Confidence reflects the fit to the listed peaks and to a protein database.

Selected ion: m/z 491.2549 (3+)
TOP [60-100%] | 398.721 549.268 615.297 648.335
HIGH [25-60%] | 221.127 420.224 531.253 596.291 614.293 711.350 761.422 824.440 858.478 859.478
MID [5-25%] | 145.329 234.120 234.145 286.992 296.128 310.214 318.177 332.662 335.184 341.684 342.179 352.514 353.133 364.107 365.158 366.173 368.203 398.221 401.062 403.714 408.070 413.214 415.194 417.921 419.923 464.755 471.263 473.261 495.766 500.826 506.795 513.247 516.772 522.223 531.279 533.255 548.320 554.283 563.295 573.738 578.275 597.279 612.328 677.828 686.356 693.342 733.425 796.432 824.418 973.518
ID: TFLHDPLVEWSK - 0.99
Mods: none
Chemical formula: C70H102N16O19
Calculated mass: 1470.7507 Da
Mass error: -5.3 ppm
Matched intensity: 45%
Backbone bonds with an ion: 8 of 11
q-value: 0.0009
Protein's organism: Homo sapiens
Measured neutral mass: 1470.743 Da
Order not shown by the fragments: T1-F2, L3-H4, S11-K12
Labelled peaks:
- 549.27: y4
- 648.34: y5
- 531.25: y4-18
- 614.29: b5
- 420.22: y3
- 824.44: b7
- 596.29: b5-18
- 221.13: a2
- 858.48: y7
- 761.42: y6
- 711.35: b6
- 612.33: y10^2
- 693.34: b6-18
- 234.15: y2
- 513.25: internal FLHD
- 403.71: b7-18^2
- 398.22: internal FLH
- 796.43: a7
- 973.52: y8
- 310.21: internal PLV

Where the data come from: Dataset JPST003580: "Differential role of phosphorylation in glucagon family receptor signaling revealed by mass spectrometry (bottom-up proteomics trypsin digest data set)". Sample organism: Homo sapiens. Sample details: strain: FreeStyle 293-F; material: cells; treatment: biotinylated GCGR agonist; dose: 1 µM; time: 10 min. Proteolytic enzyme: trypsin.